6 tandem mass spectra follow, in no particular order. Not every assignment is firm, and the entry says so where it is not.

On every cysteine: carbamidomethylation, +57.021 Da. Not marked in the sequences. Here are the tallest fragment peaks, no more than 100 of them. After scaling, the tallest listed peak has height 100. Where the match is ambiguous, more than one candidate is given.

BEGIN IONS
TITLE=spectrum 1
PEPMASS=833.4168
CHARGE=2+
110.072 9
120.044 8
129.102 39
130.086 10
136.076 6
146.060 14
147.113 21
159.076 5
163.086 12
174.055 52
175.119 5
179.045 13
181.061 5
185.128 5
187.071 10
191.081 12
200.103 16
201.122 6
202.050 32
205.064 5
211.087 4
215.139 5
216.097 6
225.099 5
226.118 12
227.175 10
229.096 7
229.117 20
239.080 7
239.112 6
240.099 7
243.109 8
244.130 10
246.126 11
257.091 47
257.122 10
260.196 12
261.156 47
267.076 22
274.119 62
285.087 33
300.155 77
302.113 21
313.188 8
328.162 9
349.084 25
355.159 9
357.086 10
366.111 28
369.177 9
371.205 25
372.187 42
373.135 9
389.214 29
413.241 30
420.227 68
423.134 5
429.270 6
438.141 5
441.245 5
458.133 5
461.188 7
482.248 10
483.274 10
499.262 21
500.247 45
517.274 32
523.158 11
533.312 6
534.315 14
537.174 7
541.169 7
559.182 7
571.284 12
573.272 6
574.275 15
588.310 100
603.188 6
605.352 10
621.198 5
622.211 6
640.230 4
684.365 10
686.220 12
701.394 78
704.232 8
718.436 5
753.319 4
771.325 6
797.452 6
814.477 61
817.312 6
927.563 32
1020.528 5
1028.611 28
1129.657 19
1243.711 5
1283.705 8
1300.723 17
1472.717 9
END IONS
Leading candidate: W[+31.9898]M[+15.9949]GNTTLLLAQQNK (90%)
PTMs: dioxidation on W1 and oxidation on M2
Formula: C71H116N20O24S
Ion assignments: y1 (147.113), y2 (261.156), y3 (389.214), y4 (517.274), y5 (588.310), y6 (701.394), y7 (814.477), y8 (927.563), y9 (1028.611), y10 (1129.657), y11 (1243.711), y12 (1300.723), b2 (366.111), b3 (423.134), b4 (537.174), y1-H2O (129.102), y1-NH3 (130.086), y2-NH3 (244.130), y3-H2O (371.205), y3-NH3 (372.187), y4-H2O (499.262), y4-NH3 (500.247), y5-NH3 (571.284), y6-NH3 (684.365), y7-NH3 (797.452), y12-NH3 (1283.705), b2-CH4SO (302.113), b5-NH3 (621.198), a1 (191.081), internal LAQ (313.188), internal AQQ (328.162), internal TTLL (429.270), internal LAQQ (441.245)

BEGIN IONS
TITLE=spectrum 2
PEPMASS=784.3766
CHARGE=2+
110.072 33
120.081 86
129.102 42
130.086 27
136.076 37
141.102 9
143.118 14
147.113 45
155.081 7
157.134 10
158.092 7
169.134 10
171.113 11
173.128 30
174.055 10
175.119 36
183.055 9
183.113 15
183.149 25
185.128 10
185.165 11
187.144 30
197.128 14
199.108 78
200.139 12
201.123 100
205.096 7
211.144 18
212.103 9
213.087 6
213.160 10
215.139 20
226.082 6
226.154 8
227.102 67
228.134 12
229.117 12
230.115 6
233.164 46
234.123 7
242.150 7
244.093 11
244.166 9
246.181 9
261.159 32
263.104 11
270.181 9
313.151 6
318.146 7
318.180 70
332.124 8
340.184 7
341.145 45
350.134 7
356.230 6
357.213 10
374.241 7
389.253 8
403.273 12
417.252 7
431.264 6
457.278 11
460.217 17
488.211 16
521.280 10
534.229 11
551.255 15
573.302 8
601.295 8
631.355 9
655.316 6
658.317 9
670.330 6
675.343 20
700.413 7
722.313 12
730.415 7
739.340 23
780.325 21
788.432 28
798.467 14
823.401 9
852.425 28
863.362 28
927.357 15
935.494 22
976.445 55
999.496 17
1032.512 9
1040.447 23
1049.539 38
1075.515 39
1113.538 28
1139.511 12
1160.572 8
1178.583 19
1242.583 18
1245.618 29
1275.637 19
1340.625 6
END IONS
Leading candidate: DLPENFLW[+31.9898]M[+15.9949]QVK (90%)
PTMs: dioxidation on W8 and oxidation on M9
Formula: C71H106N16O22S
Ion assignments: y1 (147.113), y2 (246.181), y3 (374.241), y4 (521.280), y5 (739.340), y6 (852.425), y7 (999.496), y8 (1113.538), y9 (1242.583), y10++ (670.330), b2 (229.117), y1-H2O (129.102), y1-NH3 (130.086), y3-H2O (356.230), y3-NH3 (357.213), y4-CH4SO (457.278), y5-CH4SO (675.343), y5-NH3 (722.313), y6-CH4SO (788.432), y7-CH4SO (935.494), y8-CH4SO (1049.539), y9-CH4SO (1178.583), y10-CH4SO (1275.637), b5-H2O (551.255), a2 (201.123), internal LPE (340.184), internal PEN (341.145), internal PENF (488.211), internal PENFL (601.295), Imm-F (120.081)

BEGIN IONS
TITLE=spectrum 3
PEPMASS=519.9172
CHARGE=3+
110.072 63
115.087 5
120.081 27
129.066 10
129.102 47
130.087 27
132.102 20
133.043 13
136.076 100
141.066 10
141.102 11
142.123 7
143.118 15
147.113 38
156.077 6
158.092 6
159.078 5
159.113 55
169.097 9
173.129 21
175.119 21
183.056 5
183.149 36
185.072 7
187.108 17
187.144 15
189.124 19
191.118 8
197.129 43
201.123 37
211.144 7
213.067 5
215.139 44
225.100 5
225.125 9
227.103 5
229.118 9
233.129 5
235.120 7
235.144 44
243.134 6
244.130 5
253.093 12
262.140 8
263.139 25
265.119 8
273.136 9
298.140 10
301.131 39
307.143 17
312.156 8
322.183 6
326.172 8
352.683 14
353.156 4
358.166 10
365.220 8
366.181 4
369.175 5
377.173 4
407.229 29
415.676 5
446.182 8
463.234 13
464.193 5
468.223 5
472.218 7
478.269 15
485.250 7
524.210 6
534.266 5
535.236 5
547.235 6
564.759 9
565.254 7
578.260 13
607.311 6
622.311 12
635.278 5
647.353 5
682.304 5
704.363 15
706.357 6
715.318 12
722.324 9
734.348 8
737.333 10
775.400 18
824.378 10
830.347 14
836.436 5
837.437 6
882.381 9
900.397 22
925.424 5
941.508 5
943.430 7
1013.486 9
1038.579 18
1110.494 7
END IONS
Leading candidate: ELSVDLYDHSNHK via the M+1 peak (99%)
PTMs: none
Formula: C67H101N19O24
Ion assignments: y1 (147.113), y4 (485.250), y5 (622.311), y6 (737.333), y6++ (369.175), y7 (900.397), y8 (1013.486), y9++ (564.759), b2 (243.134), y1-H2O (129.102), y1-NH3 (130.087), y4-NH3 (468.223), y7-H2O (882.381), y9-H2O (1110.494), b2-H2O (225.125), b3-H2O (312.156), a2 (215.139), Imm-H (110.072), Imm-Y (136.076)

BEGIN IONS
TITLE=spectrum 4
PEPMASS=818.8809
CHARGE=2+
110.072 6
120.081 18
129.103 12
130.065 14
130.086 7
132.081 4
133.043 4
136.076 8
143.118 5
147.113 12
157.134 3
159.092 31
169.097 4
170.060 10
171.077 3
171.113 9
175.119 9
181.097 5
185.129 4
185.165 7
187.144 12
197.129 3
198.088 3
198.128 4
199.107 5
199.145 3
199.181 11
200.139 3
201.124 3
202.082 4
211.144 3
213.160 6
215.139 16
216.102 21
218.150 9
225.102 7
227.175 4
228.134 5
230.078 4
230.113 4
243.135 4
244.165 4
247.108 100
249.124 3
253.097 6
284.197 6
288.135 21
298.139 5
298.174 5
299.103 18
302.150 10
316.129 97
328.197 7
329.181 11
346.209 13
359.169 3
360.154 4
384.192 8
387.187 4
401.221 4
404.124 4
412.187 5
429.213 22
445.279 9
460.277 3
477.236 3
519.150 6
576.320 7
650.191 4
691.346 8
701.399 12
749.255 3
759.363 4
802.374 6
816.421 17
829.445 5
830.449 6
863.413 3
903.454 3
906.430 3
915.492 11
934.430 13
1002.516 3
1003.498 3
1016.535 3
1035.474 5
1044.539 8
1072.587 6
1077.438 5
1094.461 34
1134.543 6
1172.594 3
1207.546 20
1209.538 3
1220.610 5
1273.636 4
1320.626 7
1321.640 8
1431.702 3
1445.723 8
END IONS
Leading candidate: WEIICDQDMVQAK via the M+1 peak (99%)
PTMs: only the fixed ones
Formula: C70H110N18O23S2
Ion assignments: y1 (147.113), y2 (218.150), y3 (346.209), y4 (445.279), y5 (576.320), y6 (691.346), y8 (934.430), y9 (1094.461), y10 (1207.546), y11 (1320.626), b2 (316.129), b3 (429.213), y1-H2O (129.103), y1-NH3 (130.086), y2-H2O (200.139), y2-NH3 (201.124), y3-H2O (328.197), y3-NH3 (329.181), y7-NH3 (802.374), y9-NH3 (1077.438), a2 (288.135), a3 (401.221), internal CDQ (404.124), internal CDQD (519.150), Imm-C(cam) (133.043), Imm-W (159.092), y11 isotope (1321.640)

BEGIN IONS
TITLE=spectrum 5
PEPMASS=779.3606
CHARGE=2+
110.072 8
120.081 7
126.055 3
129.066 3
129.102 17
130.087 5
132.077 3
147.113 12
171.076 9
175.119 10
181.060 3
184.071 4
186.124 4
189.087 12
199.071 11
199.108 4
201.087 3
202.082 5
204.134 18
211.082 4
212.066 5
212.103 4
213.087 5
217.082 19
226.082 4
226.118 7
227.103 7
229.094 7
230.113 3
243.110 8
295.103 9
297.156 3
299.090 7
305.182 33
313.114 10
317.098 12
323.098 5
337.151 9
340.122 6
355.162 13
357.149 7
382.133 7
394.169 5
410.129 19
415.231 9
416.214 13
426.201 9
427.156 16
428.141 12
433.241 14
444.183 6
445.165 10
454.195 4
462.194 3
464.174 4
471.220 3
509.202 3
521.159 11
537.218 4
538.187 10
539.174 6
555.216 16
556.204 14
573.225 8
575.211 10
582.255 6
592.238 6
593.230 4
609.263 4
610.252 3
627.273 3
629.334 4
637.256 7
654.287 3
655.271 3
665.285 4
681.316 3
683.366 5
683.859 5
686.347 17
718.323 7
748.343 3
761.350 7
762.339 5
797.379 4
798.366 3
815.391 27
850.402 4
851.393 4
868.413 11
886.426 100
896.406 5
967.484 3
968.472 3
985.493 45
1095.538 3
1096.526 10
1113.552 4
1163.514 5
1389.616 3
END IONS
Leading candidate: ESNNQVAEN[-17.0265]GVQTGK (70%)
Ion assignments: y1 (147.113), y2 (204.134), y3 (305.182), y4 (433.241), y7 (686.347), y8 (815.391), y9 (886.426), y10 (985.493), y11 (1113.552), b2 (217.082), b4 (445.165), b5 (573.225), y1-H2O (129.102), y1-NH3 (130.087), y2-H2O (186.124), y4-H2O (415.231), y4-NH3 (416.214), y8-H2O (797.379), y8-NH3 (798.366), y9-H2O (868.413), y10-H2O (967.484), y10-NH3 (968.472), y11-H2O (1095.538), y11-NH3 (1096.526), b2-H2O (199.071), b3-H2O (313.114), b4-H2O (427.156), b4-NH3 (428.141), b5-H2O (555.216), b5-NH3 (556.204), b6-H2O (654.287), b6-NH3 (655.271), a2 (189.087), internal SN-H2O (184.071), internal AE (201.087), internal SN (202.082), internal QT-H2O (212.103), internal NN (229.094), internal QT (230.113), internal NQ (243.110), internal NNQ (357.149), internal SNNQ (444.183)

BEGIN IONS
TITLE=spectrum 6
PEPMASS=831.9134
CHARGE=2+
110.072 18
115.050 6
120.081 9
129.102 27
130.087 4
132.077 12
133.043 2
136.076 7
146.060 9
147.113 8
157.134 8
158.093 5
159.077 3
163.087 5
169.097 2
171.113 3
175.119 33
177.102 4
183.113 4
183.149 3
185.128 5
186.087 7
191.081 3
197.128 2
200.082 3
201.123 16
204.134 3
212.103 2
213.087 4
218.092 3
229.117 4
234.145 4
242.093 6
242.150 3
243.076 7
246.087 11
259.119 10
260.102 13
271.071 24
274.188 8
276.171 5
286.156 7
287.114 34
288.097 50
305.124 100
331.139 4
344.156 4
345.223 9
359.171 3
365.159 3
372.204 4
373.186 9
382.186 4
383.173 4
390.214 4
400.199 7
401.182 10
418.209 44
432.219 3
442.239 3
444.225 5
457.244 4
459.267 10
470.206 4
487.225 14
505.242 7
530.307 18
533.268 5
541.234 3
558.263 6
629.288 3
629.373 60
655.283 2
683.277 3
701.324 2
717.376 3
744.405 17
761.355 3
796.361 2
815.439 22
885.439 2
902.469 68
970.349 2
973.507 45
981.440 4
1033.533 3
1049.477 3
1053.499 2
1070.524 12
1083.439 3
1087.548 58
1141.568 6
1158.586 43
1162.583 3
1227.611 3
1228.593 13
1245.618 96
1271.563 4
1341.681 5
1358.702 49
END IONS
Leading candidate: NW[+3.9949]LSANASADVANAVR (90%)
PTMs: oxidation to kynurenine on W2
Formula: C69H111N23O25
Taxon: Spodoptera frugiperda
Ion assignments: y1 (175.119), y2 (274.188), y3 (345.223), y4 (459.267), y5 (530.307), y6 (629.373), y7 (744.405), y8 (815.439), y9 (902.469), y10 (973.507), y11 (1087.548), y12 (1158.586), y13 (1245.618), y14 (1358.702), b2 (305.124), b3 (418.209), b4 (505.242), b7 (761.355), y1-NH3 (158.093), y4-NH3 (442.239), y9-NH3 (885.439), y11-NH3 (1070.524), y12-NH3 (1141.568), y13-H2O (1227.611), y13-NH3 (1228.593), y14-NH3 (1341.681), b2-H2O (287.114), b2-NH3 (288.097), b3-H2O (400.199), b3-NH3 (401.182), b4-H2O (487.225), b5-H2O (558.263), a3 (390.214), internal SA (159.077), internal VA (171.113), internal LS-H2O (183.113), internal AN (186.087), internal LS (201.123), internal SANA (344.156)

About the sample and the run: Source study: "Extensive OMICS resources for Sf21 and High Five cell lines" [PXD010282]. The study's record names Spodoptera frugiperda and Trichoplusia ni. Digest: trypsin. Fragments with a clear isotope pattern were recalculated as singly charged ions.